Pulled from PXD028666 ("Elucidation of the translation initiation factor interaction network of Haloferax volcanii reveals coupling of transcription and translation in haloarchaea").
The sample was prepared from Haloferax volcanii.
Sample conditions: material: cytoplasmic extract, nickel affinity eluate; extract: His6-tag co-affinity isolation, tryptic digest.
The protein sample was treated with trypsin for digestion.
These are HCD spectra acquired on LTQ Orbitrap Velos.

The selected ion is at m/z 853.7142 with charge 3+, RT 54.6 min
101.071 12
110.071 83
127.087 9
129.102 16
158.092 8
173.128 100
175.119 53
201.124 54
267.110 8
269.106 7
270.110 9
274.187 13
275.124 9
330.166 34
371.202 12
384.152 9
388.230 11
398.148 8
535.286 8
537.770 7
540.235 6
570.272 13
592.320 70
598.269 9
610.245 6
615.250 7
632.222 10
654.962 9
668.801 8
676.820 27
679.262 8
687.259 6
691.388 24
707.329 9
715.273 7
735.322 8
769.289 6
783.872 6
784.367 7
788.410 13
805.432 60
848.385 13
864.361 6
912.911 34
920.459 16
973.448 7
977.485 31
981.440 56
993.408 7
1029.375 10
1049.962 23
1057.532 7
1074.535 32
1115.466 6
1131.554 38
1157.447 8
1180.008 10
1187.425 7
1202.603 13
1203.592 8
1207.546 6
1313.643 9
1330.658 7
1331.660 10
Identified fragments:
173.128 → a2
110.071 → H immonium
592.320 → y5
805.432 → y7
981.440 → y18²⁺
201.124 → b2
175.119 → y1
1131.554 → y11
912.911 → y17²⁺
330.166 → b3
1074.535 → y10
977.485 → y9
691.388 → y6
1049.962 → y19²⁺
920.459 → y8
570.272 → a5
274.187 → y2
1202.603 → y12
848.385 → y16²⁺
788.410 → y7-NH3
101.071 → Q immonium
371.202 → y3-NH3
388.230 → y3
1331.660 → y13+i
1180.008 → y21²⁺
275.124 → int. HH
270.110 → int. PGD
384.152 → int. PGDN
598.269 → b5
707.329 → a6
735.322 → b6
398.148 → int. EMH
267.110 → int. HE
158.092 → y1-NH3
537.770 → y10²⁺
1330.658 → y13
615.250 → b10²⁺
993.408 → b8
269.106 → int. MH
864.361 → b7
783.872 → y15²⁺
Leading candidate: TVEMHHEEVDQAGPGDNVGFNVR with a sodium ion in place of a proton (+21.982 Da); the site is not settled (confidence 0.90)
Observed mass: 2558.121 Da